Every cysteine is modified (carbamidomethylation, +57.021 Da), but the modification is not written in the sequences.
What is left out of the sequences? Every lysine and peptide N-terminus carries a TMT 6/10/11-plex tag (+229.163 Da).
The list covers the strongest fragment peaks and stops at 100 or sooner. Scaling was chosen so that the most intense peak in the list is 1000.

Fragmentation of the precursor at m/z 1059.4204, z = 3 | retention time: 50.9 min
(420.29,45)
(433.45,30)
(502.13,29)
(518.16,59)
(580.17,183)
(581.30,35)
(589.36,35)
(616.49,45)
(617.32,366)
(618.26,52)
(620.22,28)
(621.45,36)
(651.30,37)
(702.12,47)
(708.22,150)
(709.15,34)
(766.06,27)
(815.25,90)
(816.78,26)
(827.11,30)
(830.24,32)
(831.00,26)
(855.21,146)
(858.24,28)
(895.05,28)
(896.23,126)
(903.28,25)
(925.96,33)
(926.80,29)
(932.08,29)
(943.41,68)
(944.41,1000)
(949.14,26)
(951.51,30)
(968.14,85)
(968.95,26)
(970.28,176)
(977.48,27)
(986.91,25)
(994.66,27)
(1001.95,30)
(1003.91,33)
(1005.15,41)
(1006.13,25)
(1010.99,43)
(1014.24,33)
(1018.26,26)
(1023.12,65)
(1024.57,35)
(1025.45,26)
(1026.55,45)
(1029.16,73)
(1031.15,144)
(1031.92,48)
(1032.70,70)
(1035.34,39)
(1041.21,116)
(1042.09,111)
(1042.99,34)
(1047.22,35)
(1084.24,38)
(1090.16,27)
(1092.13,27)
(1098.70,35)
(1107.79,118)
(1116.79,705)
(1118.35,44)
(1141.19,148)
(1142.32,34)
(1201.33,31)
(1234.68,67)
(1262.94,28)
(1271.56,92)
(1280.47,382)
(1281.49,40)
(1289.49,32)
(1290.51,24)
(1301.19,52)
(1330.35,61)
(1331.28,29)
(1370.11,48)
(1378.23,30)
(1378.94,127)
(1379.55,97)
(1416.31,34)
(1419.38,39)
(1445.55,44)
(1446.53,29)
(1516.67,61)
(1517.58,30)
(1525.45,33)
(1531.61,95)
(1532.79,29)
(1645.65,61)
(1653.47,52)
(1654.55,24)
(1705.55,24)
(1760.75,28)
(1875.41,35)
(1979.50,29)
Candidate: QCVPTEPCEDAEDDCGNDFQCSTGR (confidence 0.99)
PTMs: only the fixed ones
Formula: C121[13C]4H191N36[15N]O52S4
Precursor error: -1.0 ppm
Cleavages seen: 17 of 24
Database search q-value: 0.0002
Protein: Complement component C9 (C9, P02748)
Location: 87-111
Species: Homo sapiens
Observed mass: 3175.239 Da
Peak labels:
| m/z | ion |
|---|---|
| 944.41 | b6+ |
| 1116.79 | y19++ |
| 1280.47 | y22++ |
| 617.32 | b3+ |
| 580.17 | y5+ |
| 970.28 | y8+ |
| 708.22 | y6+ |
| 1141.19 | y10+ |
| 855.21 | y7+ |
| 1378.94 | b21++ |
| 1107.79 | y19-H2O++ |
| 1041.21 | b7+ |
| 1531.61 | y13+ |
| 1271.56 | y22-H2O++ |
| 815.25 | b5+ |
| 1645.65 | b12+ |
| 1516.67 | b11+ |
| 518.16 | b2+ |
| 618.26 | b3+ isotope |
| 420.29 | y4+ |
| 1445.55 | b10+ |
| 1084.24 | y9+ |
| 581.30 | y5+ isotope |
| 1142.32 | y10+ isotope |
| 1416.31 | y12+ |
| 709.15 | y6+ isotope |
| 1201.33 | b8+ |
| 1517.58 | b11+ isotope |
| 1446.53 | b10+ isotope |
| 1532.79 | y13+ isotope |
| 1760.75 | b13+ |

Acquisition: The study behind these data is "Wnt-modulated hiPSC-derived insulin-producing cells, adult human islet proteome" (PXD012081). In terms of species, the sample is from Homo sapiens. Recorded for this sample: run type: fraction series; material: hiPSC-derived pancreatic endocrine cells and adult pancreatic islets (mixed in TMT pool); extract: basic pH reversed-phase peptide fraction. Digest: trypsin. Precursors were fragmented using CID; instrument: Orbitrap Fusion. The fragment scans are low resolution (about ±0.5 m/z).